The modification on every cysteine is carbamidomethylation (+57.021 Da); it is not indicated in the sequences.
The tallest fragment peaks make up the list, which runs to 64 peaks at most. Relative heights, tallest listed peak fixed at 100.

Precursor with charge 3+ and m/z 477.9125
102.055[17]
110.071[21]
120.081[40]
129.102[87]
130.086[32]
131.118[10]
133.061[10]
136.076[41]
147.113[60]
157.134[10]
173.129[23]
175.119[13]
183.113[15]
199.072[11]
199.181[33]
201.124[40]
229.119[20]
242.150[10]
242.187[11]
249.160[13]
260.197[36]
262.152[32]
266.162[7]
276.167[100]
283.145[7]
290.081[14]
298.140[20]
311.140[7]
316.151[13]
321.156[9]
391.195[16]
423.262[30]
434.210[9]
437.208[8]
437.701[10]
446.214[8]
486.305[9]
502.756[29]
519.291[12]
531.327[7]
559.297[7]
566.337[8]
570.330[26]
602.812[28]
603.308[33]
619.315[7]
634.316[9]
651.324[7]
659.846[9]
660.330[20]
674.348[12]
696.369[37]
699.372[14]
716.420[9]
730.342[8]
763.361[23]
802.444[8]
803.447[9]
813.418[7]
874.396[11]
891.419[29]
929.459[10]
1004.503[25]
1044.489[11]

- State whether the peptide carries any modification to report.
  Yes, it carries oxidation on M3.

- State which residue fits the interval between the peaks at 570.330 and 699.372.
  Delta = 129.042; match: glutamate (E) (residue mass 129.043).

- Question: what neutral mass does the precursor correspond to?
  Take the m/z, subtract 1.00728, multiply what remains by 3, and you get 1430.716 Da.

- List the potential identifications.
  LKM[Oxidation]ETNEFYIK
How sure: firm, 99%

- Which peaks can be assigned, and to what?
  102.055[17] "Imm-E"
110.071[21] "?"
120.081[40] "Imm-F"
129.102[87] "y1-H2O"
130.086[32] "y1-NH3"
131.118[10] "?"
133.061[10] "?"
136.076[41] "Imm-Y"
147.113[60] "y1"
157.134[10] "?"
173.129[23] "?"
175.119[13] "?"
183.113[15] "?"
199.072[11] "?"
199.181[33] "?"
201.124[40] "?"
229.119[20] "?"
242.150[10] "?"
242.187[11] "b2"
249.160[13] "?"
260.197[36] "y2"
262.152[32] "?"
266.162[7] "?"
276.167[100] "?"
283.145[7] "?"
290.081[14] "?"
298.140[20] "?"
311.140[7] "?"
316.151[13] "?"
321.156[9] "?"
391.195[16] "?"
423.262[30] "y3"
434.210[9] "?"
437.208[8] "?"
437.701[10] "?"
446.214[8] "?"
486.305[9] "?"
502.756[29] "?"
519.291[12] "?"
531.327[7] "?"
559.297[7] "?"
566.337[8] "?"
570.330[26] "y4"
602.812[28] "?"
603.308[33] "?"
619.315[7] "b5"
634.316[9] "?"
651.324[7] "?"
659.846[9] "?"
660.330[20] "?"
674.348[12] "?"
696.369[37] "?"
699.372[14] "y5"
716.420[9] "?"
730.342[8] "?"
763.361[23] "?"
802.444[8] "?"
803.447[9] "?"
813.418[7] "y6"
874.396[11] "?"
891.419[29] "?"
929.459[10] "?"
1004.503[25] "?"
1044.489[11] "?"

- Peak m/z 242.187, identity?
  m/z: 242.187 | Ion: b2 | Description: the first 2 residues (LK), charge 1+

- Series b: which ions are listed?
  b2 and b5.